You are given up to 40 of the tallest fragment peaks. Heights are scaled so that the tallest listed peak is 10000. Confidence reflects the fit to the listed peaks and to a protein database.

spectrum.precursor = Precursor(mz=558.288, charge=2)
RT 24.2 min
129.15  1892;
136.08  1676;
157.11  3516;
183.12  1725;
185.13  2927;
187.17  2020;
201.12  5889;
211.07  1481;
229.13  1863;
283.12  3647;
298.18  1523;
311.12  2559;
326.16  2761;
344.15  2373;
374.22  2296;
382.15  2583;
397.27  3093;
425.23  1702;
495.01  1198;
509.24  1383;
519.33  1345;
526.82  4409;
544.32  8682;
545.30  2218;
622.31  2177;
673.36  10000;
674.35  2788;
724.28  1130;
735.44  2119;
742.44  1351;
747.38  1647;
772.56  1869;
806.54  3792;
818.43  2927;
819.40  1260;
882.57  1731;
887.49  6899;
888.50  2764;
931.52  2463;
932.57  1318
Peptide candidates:
1. EVDVEGLAQR	almost certain, 99%
Modified residues: none | Molecular formula: C46H78N14O18 | Theoretical neutral mass: 1114.5619 Da | Backbone bonds with an ion: 5 of 9 | Organism: Nitratidesulfovibrio vulgaris | Precursor neutral mass: 1114.561 Da | Order not shown by the fragments: E1-V2, G6-L7, A8-R10
Labelled peaks:
129.15  1892 "?";
136.08  1676 "?";
157.11  3516 "y1-H2O";
183.12  1725 "?";
185.13  2927 "?";
187.17  2020 "?";
201.12  5889 "a2";
211.07  1481 "b2-H2O";
229.13  1863 "b2";
283.12  3647 "?";
298.18  1523 "?";
311.12  2559 "?";
326.16  2761 "b3-H2O";
344.15  2373 "b3";
374.22  2296 "y3";
382.15  2583 "?";
397.27  3093 "?";
425.23  1702 "b4-H2O";
495.01  1198 "?";
509.24  1383 "?";
519.33  1345 "?";
526.82  4409 "?";
544.32  8682 "y5";
545.30  2218 "y5 M+1";
622.31  2177 "?";
673.36  10000 "y6";
674.35  2788 "y6 M+1";
724.28  1130 "b7-H2O";
735.44  2119 "?";
742.44  1351 "b7";
747.38  1647 "?";
772.56  1869 "y7";
806.54  3792 "?";
818.43  2927 "?";
819.40  1260 "?";
882.57  1731 "?";
887.49  6899 "y8";
888.50  2764 "y8 M+1";
931.52  2463 "?";
932.57  1318 "?"

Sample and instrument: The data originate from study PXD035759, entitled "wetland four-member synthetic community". Recorded for this sample: organism: Ruminiclostridium cellulolyticum + Desulfovibrio vulgaris + Methanospirillum hungatei + Methanosaeta concilii; strain: H10 + Hildenborough + JF-1 + GP6; material: cells (quad-culture cell pellet); medium: modified VM medium with 10 g/L cellulose. Enzyme used for proteolysis: trypsin. These are HCD spectra acquired on LTQ Orbitrap Elite. The fragment scans are low resolution (about ±0.5 m/z).